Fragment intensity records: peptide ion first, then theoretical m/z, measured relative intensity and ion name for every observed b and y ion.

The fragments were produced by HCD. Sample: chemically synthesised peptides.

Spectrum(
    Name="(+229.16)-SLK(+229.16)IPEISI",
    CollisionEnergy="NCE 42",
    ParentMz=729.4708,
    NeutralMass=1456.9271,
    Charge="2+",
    moz=[132.102,219.134,317.202,332.218,430.286,450.818,499.344,558.313,563.865,620.407,663.924,787.544,900.628,1028.655,1126.724,1141.739],
    relInt=[40,120,220,10,180,559,60,30,999,110,50,190,60,10,30,10],
    label=["y1","y2","b1","y3","b2","b4++","b5++","y5","b6++","b7++","b8++","b3","b4","y7","b6","y8"]
)

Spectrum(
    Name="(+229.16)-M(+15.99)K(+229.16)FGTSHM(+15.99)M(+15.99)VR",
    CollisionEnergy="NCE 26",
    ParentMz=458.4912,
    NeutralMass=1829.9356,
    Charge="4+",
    moz=[175.119,274.187,284.633,353.162,367.735,396.678,421.223,421.902,441.270,469.780,470.914,485.586,519.926,552.949,563.820,568.258,632.350,705.317],
    relInt=[122,61,61,224,61,61,224,408,82,82,265,41,102,82,999,510,143,61],
    label=["y1","y2","y4++","y5++","b2++","y6++","y3","b7+++","b3++","b4++","b8+++","y10+++","b9+++","b10+++","b6++","y4","b7++","y5"]
)

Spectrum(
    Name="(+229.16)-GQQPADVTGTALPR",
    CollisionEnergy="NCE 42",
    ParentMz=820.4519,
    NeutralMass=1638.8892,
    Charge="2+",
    moz=[175.119,272.172,287.192,385.256,415.250,456.293,543.309,557.341,614.362,640.362,711.399,715.410,814.478,826.426,925.494,929.505,1000.542,1026.542,1083.563,1097.595,1184.611,1225.654,1255.648],
    relInt=[330,470,509,110,799,100,999,60,110,50,130,120,639,679,140,70,50,40,40,310,30,20,40],
    label=["y1","y2","b1","y3","b2","y4","b3","y5","y6","b4","b5","y7","y8","b6","b7","y9","y10","b8","b9","y11","b10","y12","b11"]
)

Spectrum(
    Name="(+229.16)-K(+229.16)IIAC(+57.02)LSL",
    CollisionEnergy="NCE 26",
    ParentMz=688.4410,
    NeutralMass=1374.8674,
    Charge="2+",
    moz=[219.134,332.218,442.820,492.249,522.836,563.286,579.378,587.428,622.894,700.512,813.596,884.633,1044.664,1157.748],
    relInt=[50,20,100,30,440,10,999,40,879,30,50,60,40,30],
    label=["y2","y3","b4++","y4","b5++","y5","b6++","b1","b7++","b2","b3","b4","b5","b6"]
)

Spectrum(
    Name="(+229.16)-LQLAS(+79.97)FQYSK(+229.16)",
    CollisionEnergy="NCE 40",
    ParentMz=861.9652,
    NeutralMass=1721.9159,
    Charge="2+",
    moz=[343.254,376.276,463.308,471.313,584.397,626.371,655.434,754.430,901.498],
    relInt=[899,849,380,999,410,270,230,170,130],
    label=["b1","y1","y2","b2","b3","y3","b4","y4","y5"]
)

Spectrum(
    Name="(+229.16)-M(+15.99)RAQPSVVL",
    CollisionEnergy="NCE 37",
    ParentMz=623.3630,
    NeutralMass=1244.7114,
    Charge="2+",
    moz=[132.102,231.170,330.239,366.705,377.206,415.231,458.747,508.281,514.324,533.307,557.816,604.344,642.382,732.402,869.520,916.487,1015.556],
    relInt=[197,704,49,164,16,65,999,917,164,33,508,16,16,65,115,65,98],
    label=["y1","y2","y3","b4++","b1","b5++","b6++","b7++","y5","b2","b8++","b3","y6","b4","y8","b6","b7"]
)

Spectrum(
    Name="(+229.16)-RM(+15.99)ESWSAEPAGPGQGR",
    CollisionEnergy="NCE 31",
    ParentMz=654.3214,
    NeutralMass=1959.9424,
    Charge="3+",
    moz=[175.119,232.140,257.640,286.151,321.670,331.678,370.196,375.194,417.220,434.717,468.234,511.750,514.273,547.269,571.295,611.790,642.332,660.316,695.835,724.346,739.385,801.383,865.412,868.427,893.923,935.461,939.464,1022.493,1026.496,1093.530,1212.576,1222.572,1299.608],
    relInt=[50,20,40,20,10,60,460,20,20,20,40,100,120,130,240,719,160,70,100,90,999,10,20,100,20,20,80,20,60,40,20,140,30],
    label=["y1","y2","y5++","y6++","y7++","b3++","y8++","b4++","y4","y9++","b5++","b6++","y5","b7++","y6","b8++","y7","b9++","b10++","b11++","y8","b13++","b14++","y9","b15++","b5","y10","b6","y11","b7","y12","b8","y13"]
)

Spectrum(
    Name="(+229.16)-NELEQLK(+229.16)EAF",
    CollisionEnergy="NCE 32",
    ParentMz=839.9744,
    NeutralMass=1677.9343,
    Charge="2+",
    moz=[166.086,344.213,473.256,586.340,657.395,715.382,721.916,723.424,757.435,836.508,843.441,956.525,964.567,1093.609,1206.693,1335.736],
    relInt=[10,140,390,220,500,330,999,270,939,220,360,240,270,230,230,110],
    label=["y1","b1","b2","b3","b7++","b4","b8++","y4","b9++","y5","b5","b6","y6","y7","y8","y9"]
)

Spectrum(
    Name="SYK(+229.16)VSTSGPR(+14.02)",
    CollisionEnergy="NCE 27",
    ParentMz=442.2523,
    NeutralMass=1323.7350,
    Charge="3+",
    moz=[189.135,251.103,266.148,286.187,304.684,343.209,354.218,397.734,430.241,531.289,537.827,608.361,618.321,707.429,717.389],
    relInt=[30,190,20,20,440,120,50,80,400,659,589,969,999,100,130],
    label=["y1","b2","y5++","y2","b3++","y3","b4++","b5++","y4","y5","y8++","b3","y6","b4","y7"]
)